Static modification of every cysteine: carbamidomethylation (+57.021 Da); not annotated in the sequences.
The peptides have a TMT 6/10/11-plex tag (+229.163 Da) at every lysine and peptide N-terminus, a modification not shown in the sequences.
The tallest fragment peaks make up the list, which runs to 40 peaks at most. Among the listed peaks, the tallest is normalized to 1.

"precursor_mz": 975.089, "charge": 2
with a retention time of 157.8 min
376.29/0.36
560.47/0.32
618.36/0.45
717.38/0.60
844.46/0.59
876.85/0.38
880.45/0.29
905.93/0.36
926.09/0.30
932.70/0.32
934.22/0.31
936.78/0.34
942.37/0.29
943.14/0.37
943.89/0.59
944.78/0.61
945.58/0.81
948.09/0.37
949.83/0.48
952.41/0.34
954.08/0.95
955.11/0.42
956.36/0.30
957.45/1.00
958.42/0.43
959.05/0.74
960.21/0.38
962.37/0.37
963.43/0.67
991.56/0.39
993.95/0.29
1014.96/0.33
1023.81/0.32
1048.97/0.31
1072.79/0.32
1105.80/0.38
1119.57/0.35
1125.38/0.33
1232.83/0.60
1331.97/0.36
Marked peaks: 376.29 (y1 +K); 560.47 (y3 +AL); 844.46 (y6 +GNI); 991.56 (y7 +F); 1119.57 (y8 +Q); 1232.83 (y9 +L); 1331.97 (y10 +V); 618.36 (b4); 717.38 (b5 +V); 1105.80 (b8 +LQF)
Plausible peptides:
1. MVSAVLQFGNIALK (0.99)
Chemical formula: C84[13C]8H155N19[15N]2O22S; Theoretical neutral mass: 1948.1585 Da; Matched intensity: 25%; Bonds covered: 7 of 13; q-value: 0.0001; Taxon: Homo sapiens; Precursor neutral mass: 1948.163 Da

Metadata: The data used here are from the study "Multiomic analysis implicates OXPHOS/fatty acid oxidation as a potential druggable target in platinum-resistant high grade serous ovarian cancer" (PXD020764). The material is from Homo sapiens. Experimental condition: material: cells; health: high grade serous ovarian cancer; extract: acetyl-lysine peptide enrichment (acetylome); multiplexed conditions: cell line pairs (platinum-sensitive and resistant), carboplatin 8 h, 24 h or vehicle, plus bridge channel. Protease: trypsin. Spectra were recorded on Orbitrap Fusion using CID fragmentation. Fragment masses are of low resolution, good to about 0.5 m/z.